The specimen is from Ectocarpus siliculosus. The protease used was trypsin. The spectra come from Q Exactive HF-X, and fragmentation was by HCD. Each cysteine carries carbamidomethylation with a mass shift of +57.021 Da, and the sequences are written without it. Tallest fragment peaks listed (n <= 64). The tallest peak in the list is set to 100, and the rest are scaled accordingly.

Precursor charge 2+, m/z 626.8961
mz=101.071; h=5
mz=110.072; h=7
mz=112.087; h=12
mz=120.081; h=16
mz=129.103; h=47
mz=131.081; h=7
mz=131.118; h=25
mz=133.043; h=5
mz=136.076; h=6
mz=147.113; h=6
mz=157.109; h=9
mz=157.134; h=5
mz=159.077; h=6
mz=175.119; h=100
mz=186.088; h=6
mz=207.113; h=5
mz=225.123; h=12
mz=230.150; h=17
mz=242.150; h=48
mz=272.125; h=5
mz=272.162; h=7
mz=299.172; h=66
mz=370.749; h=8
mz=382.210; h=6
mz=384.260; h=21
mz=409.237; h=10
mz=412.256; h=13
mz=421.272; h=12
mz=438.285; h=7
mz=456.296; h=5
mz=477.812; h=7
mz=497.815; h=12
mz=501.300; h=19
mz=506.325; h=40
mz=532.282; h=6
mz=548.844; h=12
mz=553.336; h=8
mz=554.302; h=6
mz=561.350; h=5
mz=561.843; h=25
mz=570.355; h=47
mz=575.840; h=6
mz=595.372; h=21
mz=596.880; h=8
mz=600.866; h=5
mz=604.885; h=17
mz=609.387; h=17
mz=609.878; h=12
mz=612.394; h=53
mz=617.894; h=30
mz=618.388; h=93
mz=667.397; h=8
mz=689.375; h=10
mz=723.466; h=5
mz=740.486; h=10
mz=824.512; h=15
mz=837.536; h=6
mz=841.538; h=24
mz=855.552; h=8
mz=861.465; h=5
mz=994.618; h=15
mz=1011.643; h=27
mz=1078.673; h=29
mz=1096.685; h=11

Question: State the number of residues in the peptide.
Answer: 11 residues long.

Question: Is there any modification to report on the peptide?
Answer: Negative.

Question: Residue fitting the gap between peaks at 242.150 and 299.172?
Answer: The observed gap, 57.022, agrees with the residue mass of glycine (G), 57.021.

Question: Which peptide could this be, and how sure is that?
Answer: IQGITKPAIRR
Posterior probability: 0.99

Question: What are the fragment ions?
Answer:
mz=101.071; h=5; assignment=imm(Q)
mz=110.072; h=7; assignment=?
mz=112.087; h=12; assignment=imm(R-NH3)
mz=120.081; h=16; assignment=?
mz=129.103; h=47; assignment=?
mz=131.081; h=7; assignment=?
mz=131.118; h=25; assignment=?
mz=133.043; h=5; assignment=?
mz=136.076; h=6; assignment=?
mz=147.113; h=6; assignment=?
mz=157.109; h=9; assignment=y1-H2O+
mz=157.134; h=5; assignment=?
mz=159.077; h=6; assignment=?
mz=175.119; h=100; assignment=y1+
mz=186.088; h=6; assignment=int. QG
mz=207.113; h=5; assignment=?
mz=225.123; h=12; assignment=b2-NH3+
mz=230.150; h=17; assignment=int. TK
mz=242.150; h=48; assignment=b2+
mz=272.125; h=5; assignment=?
mz=272.162; h=7; assignment=int. GIT
mz=299.172; h=66; assignment=b3+
mz=370.749; h=8; assignment=y6++
mz=382.210; h=6; assignment=?
mz=384.260; h=21; assignment=a4+
mz=409.237; h=10; assignment=?
mz=412.256; h=13; assignment=b4+
mz=421.272; h=12; assignment=y7++
mz=438.285; h=7; assignment=int. PAIR
mz=456.296; h=5; assignment=?
mz=477.812; h=7; assignment=y8++
mz=497.815; h=12; assignment=y9-NH3++
mz=501.300; h=19; assignment=?
mz=506.325; h=40; assignment=y9++
mz=532.282; h=6; assignment=?
mz=548.844; h=12; assignment=?
mz=553.336; h=8; assignment=?
mz=554.302; h=6; assignment=?
mz=561.350; h=5; assignment=y10-H2O++
mz=561.843; h=25; assignment=y10-NH3++
mz=570.355; h=47; assignment=y10++
mz=575.840; h=6; assignment=?
mz=595.372; h=21; assignment=y5-NH3+
mz=596.880; h=8; assignment=?
mz=600.866; h=5; assignment=?
mz=604.885; h=17; assignment=?
mz=609.387; h=17; assignment=?
mz=609.878; h=12; assignment=?
mz=612.394; h=53; assignment=y5+
mz=617.894; h=30; assignment=precursor-H2O++
mz=618.388; h=93; assignment=precursor-NH3++
mz=667.397; h=8; assignment=?
mz=689.375; h=10; assignment=?
mz=723.466; h=5; assignment=y6-NH3+
mz=740.486; h=10; assignment=y6+
mz=824.512; h=15; assignment=y7-NH3+
mz=837.536; h=6; assignment=?
mz=841.538; h=24; assignment=y7+
mz=855.552; h=8; assignment=?
mz=861.465; h=5; assignment=?
mz=994.618; h=15; assignment=y9-NH3+
mz=1011.643; h=27; assignment=y9+
mz=1078.673; h=29; assignment=b10+
mz=1096.685; h=11; assignment=?

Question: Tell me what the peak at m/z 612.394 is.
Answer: m/z 612.394 is due to y5+, that is, the last 5 residues (PAIRR), charge 1+.

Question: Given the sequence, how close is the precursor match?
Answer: Calc. m/z 626.8960, error +0.1 ppm.